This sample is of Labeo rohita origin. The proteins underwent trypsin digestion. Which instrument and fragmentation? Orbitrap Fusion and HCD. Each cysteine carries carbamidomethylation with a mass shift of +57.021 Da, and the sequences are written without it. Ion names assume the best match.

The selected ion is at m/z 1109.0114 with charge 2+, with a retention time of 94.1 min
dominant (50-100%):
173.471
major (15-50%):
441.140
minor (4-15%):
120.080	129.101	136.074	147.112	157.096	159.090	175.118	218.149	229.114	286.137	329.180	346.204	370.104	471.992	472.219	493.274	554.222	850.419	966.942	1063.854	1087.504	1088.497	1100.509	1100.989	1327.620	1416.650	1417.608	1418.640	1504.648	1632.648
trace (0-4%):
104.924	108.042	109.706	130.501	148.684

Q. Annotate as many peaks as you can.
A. 159.090 [Imm-W]; 218.149 [y2]; 1100.509 [prec-NH3++]; 129.101 [a1]; 120.080 [Imm-F]; 346.204 [y3]; 493.274 [y4]; 329.180 [y3-NH3]; 850.419 [y7]; 286.137 [b2]; 1416.650 [y12]; 147.112 [y1]; 472.219 [b3]; 157.096 [b1]

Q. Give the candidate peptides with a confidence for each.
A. (+43.01)-IEWLESHQDADLEDFQAK
Estimated confidence: 90%
Close rivals: -

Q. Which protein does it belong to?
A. 78 kDa glucose-regulated protein (H4Q32_003450, A0ABQ8MQI2), residues 543 to 560 (other genes whose proteins hold it: 3).

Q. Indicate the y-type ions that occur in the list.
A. y1, y2, y3, y4, y7 and y12.

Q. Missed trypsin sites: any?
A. No missed sites.